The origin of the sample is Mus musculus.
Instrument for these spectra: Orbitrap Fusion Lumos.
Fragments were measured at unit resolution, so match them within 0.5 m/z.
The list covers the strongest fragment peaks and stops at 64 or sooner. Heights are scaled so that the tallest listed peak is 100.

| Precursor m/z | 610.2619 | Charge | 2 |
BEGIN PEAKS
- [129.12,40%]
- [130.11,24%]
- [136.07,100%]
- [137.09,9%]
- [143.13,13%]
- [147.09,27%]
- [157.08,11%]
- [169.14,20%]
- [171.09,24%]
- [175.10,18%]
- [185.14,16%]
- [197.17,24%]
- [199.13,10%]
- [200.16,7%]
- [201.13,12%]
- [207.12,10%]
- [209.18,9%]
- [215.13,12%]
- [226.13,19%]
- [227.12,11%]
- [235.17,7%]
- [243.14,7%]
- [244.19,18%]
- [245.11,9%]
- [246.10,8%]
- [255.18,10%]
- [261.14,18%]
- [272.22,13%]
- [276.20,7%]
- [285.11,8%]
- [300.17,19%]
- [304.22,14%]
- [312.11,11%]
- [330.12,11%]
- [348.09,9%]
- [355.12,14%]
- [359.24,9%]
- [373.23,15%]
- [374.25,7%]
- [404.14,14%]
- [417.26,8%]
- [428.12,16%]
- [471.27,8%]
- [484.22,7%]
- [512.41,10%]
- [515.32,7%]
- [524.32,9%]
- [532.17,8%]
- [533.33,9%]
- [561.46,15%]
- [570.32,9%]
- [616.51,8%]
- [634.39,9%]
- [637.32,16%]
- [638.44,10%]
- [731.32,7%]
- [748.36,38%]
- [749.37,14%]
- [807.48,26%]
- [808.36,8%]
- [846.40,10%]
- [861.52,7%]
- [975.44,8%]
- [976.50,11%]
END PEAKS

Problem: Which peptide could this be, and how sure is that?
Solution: RFS(ph)MEDLNK (secure, 99%)

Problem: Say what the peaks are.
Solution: a1+ = 129.12, b6-H3PO4+ = 748.36, y1+ = 147.09, y2-NH3+ = 244.19, y2+ = 261.14, parent-H3PO4++ = 561.46, b3-H3PO4+ = 373.23, b2+ = 304.22, b6+ = 846.40, y8++ = 532.17, b8-H3PO4+ = 975.44, b3+ = 471.27, y2-H2O+ = 243.14, b7-H3PO4+ = 861.52, a2+ = 276.20

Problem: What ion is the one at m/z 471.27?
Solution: m/z 471.27 is due to b3+, that is, the first 3 residues (RFS), charge 1+.